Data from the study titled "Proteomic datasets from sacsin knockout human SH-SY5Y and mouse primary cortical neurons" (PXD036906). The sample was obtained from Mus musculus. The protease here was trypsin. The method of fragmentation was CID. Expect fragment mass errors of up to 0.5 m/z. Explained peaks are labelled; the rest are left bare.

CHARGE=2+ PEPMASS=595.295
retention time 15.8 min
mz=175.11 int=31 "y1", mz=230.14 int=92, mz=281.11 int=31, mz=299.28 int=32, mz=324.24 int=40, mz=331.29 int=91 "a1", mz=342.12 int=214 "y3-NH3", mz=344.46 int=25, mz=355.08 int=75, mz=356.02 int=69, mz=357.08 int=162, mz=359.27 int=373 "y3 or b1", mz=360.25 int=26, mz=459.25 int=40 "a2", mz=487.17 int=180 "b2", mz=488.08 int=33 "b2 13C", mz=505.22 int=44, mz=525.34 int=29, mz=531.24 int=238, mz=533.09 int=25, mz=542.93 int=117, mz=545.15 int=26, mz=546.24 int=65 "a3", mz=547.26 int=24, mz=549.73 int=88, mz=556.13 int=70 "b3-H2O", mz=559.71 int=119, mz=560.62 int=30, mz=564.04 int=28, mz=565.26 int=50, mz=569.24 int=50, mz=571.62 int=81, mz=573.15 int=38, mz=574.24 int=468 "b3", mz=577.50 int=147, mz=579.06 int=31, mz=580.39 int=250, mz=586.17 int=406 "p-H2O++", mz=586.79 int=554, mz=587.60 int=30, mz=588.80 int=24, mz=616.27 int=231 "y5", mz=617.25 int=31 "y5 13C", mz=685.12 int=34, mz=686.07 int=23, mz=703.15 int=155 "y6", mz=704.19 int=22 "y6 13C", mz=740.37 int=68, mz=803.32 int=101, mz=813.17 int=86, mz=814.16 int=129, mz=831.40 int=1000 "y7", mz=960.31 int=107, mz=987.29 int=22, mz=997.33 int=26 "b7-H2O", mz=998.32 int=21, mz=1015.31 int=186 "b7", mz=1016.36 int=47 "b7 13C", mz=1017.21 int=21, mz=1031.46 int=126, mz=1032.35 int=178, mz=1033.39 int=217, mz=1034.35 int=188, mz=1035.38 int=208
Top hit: (tmt)-EQSPC(cam)PSR
Match confidence: confident
Chemical formula: C45[13C]4H81N14[15N]O17S; Monoisotopic mass: 1188.5760 Da; Share of listed intensity explained: 47%; From protein: Acid-sensing ion channel 4 (Asic4, Q7TNS7); Organism: Mus musculus; Neutral mass: 1188.575 Da; Stretches of unproven order: P4-S7